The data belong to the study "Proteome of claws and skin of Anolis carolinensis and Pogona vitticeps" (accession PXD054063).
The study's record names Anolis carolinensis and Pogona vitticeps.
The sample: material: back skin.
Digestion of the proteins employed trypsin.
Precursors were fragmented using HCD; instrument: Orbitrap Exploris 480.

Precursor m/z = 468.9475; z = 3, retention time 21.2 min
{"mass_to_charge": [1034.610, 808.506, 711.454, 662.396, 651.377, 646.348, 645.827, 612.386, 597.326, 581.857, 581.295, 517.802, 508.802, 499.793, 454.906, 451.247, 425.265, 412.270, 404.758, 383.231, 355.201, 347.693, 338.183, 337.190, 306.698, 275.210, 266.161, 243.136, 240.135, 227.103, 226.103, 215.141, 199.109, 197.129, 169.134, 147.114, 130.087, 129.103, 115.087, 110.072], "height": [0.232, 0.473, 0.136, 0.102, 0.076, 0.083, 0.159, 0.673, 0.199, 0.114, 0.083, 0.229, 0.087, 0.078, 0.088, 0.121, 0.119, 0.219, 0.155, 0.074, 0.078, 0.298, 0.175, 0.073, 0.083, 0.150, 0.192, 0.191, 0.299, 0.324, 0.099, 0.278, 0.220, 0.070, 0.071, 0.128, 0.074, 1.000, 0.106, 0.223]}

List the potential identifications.
LEKPEPVSIHKK
How sure: near certain, 99%
Alternative assignments: none

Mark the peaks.
y1-H2O = 129.103; y5 = 612.386; y7 = 808.506; int(PE) = 227.103; b6++ = 347.693; a2 = 215.141; y9 = 1034.610; y9++ = 517.802; imm(H) = 110.072; int(PE-CO) = 199.109; y3 = 412.270; b5 = 597.326; int(HK) = 266.161; b2 = 243.136; int(SIH) = 338.183; y7++ = 404.758; y2 = 275.210; y6 = 711.454; y1 = 147.114; y10++ = 581.857; y9-H2O++ = 508.802; y5++ = 306.698; int(EKP) = 355.201; y1-NH3 = 130.087; int(EKP-H2O) = 337.190; int(PV-CO) = 169.134; int(PV) = 197.129

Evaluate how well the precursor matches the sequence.
Theory gives m/z 468.9452; the error is then +5.0 ppm.

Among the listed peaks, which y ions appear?
y1, y2, y3, y5, y6, y7, y9 and y10.